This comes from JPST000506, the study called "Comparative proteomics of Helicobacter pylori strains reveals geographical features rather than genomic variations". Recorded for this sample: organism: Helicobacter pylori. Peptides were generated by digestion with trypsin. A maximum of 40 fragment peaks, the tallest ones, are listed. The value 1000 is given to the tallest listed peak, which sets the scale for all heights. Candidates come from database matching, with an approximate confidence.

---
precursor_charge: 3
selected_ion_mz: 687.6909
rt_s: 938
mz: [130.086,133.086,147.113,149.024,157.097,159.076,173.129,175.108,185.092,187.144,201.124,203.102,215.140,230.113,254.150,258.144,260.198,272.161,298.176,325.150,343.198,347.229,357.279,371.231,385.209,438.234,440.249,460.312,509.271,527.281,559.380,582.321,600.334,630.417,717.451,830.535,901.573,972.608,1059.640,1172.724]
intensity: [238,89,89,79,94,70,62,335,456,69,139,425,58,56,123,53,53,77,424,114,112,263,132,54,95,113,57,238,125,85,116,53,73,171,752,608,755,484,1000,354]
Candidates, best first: unidentified
Neutral mass: 2060.051 Da